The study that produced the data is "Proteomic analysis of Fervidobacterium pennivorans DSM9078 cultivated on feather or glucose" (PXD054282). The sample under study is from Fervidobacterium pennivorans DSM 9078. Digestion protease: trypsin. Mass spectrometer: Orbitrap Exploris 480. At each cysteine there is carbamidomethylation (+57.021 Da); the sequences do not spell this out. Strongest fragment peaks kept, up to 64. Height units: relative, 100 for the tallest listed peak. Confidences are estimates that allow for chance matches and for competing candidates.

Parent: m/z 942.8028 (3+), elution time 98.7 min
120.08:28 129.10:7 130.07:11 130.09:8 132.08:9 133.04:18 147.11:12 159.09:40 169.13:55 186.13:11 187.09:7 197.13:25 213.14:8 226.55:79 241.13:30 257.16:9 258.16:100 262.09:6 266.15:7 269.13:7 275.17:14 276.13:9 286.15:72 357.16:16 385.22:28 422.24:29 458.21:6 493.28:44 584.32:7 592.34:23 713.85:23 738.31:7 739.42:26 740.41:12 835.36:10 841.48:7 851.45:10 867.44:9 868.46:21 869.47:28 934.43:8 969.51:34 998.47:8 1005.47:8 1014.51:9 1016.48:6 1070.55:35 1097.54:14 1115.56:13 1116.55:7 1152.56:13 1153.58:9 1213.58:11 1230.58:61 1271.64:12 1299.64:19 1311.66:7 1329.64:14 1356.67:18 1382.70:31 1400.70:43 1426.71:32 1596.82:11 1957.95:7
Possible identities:
1) WVVLFSHPADFTPVCTTEFVAFQK (confident)
Modified residues: only the fixed ones
Formula: C135H192N30O35S
Calculated mass: 2825.3887 Da
Mass error: -0.8 ppm
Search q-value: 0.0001
Protein: Peroxiredoxin (Ferpe_1805, H9UEB5)
Protein's organism: Fervidobacterium pennivorans
Fragment annotation:
* 147.11 = y1
* 275.17 = y2
* 422.24 = y3
* 493.28 = y4
* 592.34 = y5
* 739.42 = y6
* 868.46 = y7
* 969.51 = y8
* 1070.55 = y9
* 1230.58 = y10
* 1329.64 = y11
* 1426.71 = y12
* 713.85 = y12^2
* 1957.95 = y17
* 286.15 = b2
* 385.22 = b3
* 869.47 = b7
* 1152.56 = b10
* 1299.64 = b11
* 1400.70 = b12
* 1596.82 = b14
* 129.10 = y1-H2O
* 130.09 = y1-NH3
* 257.16 = y2-H2O
* 1311.66 = y11-H2O
* 851.45 = b7-H2O
* 1382.70 = b12-H2O
* 258.16 = a2
* 841.48 = a7
* 169.13 = internal PV-CO
* 197.13 = internal PV
* 262.09 = internal CT
* 276.13 = internal FQ
* 357.16 = internal PVC
* 120.08 = immonium F
* 133.04 = immonium C(cam)
* 159.09 = immonium W